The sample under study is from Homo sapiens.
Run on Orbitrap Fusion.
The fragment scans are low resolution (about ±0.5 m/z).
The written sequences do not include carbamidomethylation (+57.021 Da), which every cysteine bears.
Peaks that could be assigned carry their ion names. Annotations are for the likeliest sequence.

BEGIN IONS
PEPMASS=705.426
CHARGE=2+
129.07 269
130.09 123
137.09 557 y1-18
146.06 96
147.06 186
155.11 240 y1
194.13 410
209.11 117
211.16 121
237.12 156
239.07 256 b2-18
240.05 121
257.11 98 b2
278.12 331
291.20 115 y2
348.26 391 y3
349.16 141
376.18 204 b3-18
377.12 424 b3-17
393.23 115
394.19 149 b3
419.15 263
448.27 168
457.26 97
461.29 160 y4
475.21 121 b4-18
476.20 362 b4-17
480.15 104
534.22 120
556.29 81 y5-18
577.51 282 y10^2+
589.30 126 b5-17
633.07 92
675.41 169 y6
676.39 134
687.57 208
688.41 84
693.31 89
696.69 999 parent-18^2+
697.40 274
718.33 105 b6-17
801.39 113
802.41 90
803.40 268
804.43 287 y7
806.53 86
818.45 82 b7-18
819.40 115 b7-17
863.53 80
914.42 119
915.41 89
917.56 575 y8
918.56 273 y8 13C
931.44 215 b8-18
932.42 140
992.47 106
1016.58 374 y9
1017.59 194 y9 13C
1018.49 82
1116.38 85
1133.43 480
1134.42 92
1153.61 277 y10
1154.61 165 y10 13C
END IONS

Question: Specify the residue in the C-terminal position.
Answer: The residue is lysine (K).

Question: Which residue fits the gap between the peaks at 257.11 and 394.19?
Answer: Gap 137.08: histidine (H), residue mass 137.06.

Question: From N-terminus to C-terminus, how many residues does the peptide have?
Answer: Residues: 12.

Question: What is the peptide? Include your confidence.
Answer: QQHVIETLIGK[+8.0142]K[+8.0142]
P(correct): 99%
Also possible: none close

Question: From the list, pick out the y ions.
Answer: y1, y2, y3, y4, y6, y7, y8, y9 and y10.

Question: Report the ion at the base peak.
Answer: m/z 696.69, ion parent-18^2+, the whole peptide after loss of water.

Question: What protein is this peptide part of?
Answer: T-complex protein 1 subunit epsilon (CCT5, P48643), residues 503 to 514.